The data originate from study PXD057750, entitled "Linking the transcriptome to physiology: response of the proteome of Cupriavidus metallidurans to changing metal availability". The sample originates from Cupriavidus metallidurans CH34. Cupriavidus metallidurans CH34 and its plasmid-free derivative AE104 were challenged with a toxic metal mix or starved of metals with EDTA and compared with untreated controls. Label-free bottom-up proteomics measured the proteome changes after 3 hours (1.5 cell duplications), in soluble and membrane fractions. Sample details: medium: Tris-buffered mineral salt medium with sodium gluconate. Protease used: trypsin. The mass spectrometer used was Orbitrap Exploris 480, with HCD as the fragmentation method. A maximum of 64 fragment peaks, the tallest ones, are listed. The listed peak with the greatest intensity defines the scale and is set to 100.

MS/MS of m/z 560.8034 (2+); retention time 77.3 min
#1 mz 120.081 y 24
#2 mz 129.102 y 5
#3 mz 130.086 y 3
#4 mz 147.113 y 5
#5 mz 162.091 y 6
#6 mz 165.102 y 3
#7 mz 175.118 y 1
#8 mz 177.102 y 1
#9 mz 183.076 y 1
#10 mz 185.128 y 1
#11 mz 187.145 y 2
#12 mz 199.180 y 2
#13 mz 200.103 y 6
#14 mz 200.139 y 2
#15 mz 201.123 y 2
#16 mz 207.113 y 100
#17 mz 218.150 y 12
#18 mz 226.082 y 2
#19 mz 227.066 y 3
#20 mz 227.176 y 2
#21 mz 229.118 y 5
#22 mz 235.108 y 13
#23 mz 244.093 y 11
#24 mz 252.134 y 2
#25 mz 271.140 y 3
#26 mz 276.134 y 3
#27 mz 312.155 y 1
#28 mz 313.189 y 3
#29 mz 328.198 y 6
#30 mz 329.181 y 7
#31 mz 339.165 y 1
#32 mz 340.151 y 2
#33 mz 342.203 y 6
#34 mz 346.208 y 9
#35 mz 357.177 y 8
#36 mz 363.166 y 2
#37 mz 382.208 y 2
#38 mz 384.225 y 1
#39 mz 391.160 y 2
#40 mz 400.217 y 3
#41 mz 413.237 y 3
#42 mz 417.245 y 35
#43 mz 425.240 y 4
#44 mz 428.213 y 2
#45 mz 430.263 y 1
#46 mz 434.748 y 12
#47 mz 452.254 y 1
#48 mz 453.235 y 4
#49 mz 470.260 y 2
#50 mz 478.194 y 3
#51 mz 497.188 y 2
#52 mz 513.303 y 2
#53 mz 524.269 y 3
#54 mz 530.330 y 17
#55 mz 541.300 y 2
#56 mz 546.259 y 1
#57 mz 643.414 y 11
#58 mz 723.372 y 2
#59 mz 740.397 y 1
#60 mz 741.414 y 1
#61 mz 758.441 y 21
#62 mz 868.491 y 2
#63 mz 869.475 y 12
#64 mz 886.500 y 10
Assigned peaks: 147.113: y1 +K; 218.150: y2 +A; 346.208: y3 +Q; 417.245: y4 +A; 530.330: y5 +I; 643.414: y6 +L; 758.441: y7 +D; 886.500: y8 +Q; 235.108: b2 +SF; 363.166: b3 +Q; 478.194: b4 +D; 129.102: y1-H2O; 130.086: y1-NH3; 200.139: y2-H2O; 201.123: y2-NH3; 328.198: y3-H2O; 329.181: y3-NH3; 400.217: y4-NH3; 513.303: y5-NH3; 741.414: y7-NH3; 868.491: y8-H2O; 869.475: y8-NH3; 434.748: y8-H2O++; 207.113: a2; 185.128: int. IA; 199.180: int. LI-CO; 200.103: int. AQ; 227.176: int. LI; 229.118: int. DL; 244.093: int. QD; 271.140: int. AQA; 276.134: int. FQ; 313.189: int. IAQ; 342.203: int. DLI; 357.177: int. QDL; 384.225: int. IAQA; 391.160: int. FQD; 413.237: int. DLIA; 470.260: int. QDLI; 120.081: imm. F
Best candidate: SFQDLIAQAK
Confidence in the match: 99%
Elemental formula: C50H81N13O16 | Theoretical neutral mass: 1119.5924 Da | Share of listed intensity explained: 88% | Bond coverage: 8 of 9 | Species: Cupriavidus metallidurans | Order not shown by the fragments: S1-F2